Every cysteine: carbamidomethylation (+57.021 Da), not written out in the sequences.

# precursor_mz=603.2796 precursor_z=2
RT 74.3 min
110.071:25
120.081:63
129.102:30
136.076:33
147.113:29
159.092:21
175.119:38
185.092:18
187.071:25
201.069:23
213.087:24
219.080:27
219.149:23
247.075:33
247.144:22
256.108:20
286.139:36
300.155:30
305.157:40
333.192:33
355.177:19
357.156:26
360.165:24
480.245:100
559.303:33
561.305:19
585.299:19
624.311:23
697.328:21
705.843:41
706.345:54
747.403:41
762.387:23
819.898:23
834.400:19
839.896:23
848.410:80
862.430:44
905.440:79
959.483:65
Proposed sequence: MDPDSVVEWK, near certain, 99%
Mods: none | Chemical formula: C53H80N12O18S | Monoisotopic mass: 1204.5434 Da | Error: +1.0 ppm | Backbone bonds with an ion: 6 of 9 | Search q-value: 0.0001 | Source protein: ORC ubiquitin ligase 1 (Obi1, Q8K2Y0) | Residues: 152-161 | Measured neutral mass: 1204.545 Da | Order not shown by the fragments: M1-D2, S5-V6, V7-E8
Fragment matches:
129.102,y1-H2O
147.113,y1
159.092,imm(W)
219.080,a2
247.075,b2
333.192,y2
480.245,y8++
561.305,y4
747.403,y6
862.430,y7
959.483,y8

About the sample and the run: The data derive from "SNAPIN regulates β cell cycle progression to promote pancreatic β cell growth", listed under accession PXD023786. Taxonomy: Mus musculus. Sample details: strain: Min6; material: pancreatic beta cell line cells; treatment: anti-Flag pull-down; extract: Flag immunoprecipitation eluate. For digestion, trypsin was used. Fragmentation was carried out by HCD, with Orbitrap Fusion Lumos as the instrument.